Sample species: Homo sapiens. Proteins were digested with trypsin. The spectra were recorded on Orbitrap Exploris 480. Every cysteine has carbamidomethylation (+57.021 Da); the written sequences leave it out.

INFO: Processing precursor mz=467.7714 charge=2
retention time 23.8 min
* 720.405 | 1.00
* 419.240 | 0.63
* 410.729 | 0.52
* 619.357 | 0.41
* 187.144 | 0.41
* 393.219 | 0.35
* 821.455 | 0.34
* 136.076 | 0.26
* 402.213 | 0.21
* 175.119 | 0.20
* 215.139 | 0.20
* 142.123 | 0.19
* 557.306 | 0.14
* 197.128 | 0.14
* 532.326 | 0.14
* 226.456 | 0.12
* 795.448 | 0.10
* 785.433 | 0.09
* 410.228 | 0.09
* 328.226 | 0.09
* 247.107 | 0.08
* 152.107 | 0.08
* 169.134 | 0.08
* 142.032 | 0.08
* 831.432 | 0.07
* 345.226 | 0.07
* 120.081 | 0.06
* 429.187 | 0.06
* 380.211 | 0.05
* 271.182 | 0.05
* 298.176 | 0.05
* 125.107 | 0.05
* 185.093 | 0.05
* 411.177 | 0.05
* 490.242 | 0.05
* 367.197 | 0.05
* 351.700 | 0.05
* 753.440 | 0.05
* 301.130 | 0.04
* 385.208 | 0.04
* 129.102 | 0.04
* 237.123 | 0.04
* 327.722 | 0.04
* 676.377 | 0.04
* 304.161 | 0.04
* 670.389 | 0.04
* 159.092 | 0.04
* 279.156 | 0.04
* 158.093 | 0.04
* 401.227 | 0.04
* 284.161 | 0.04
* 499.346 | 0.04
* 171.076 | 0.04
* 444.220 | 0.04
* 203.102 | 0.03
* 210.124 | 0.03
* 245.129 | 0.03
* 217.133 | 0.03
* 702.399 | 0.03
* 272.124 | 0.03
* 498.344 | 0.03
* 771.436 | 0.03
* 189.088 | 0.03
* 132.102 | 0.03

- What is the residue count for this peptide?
  Number of residues: 8.

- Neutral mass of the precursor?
  Computed: 933.528 Da. Method: (m/z − 1.00728) × 2.

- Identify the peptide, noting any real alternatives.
  LTTSIPFR
ID confidence: 99%

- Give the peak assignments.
  120.08 (imm(F)), 158.09 (y1-17), 171.08 (internal-TS-18), 175.12 (y1), 185.09 (internal-TT-18), 187.14 (a2), 189.09 (internal-TS), 197.13 (b2-18), 203.10 (internal-TT), 215.14 (b2), 217.13 (internal-PF-28), 245.13 (internal-PF), 298.18 (b3-18), 351.70 (y6-18^2), 385.21 (b4-18), 401.23 (y3-18), 402.21 (y3-17), 419.24 (y3), 532.33 (y4), 619.36 (y5), 702.40 (y6-18), 720.41 (y6), 821.46 (y7)

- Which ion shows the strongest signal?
  Ion y6 is the peak at m/z 720.405: the last 6 residues (TSIPFR), charge 1+.

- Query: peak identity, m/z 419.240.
  The peak at m/z 419.240 is y3: the last 3 residues (PFR), charge 1+.

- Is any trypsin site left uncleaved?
  Count: 0.

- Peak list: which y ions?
  y1, y3, y4, y5, y6 and y7.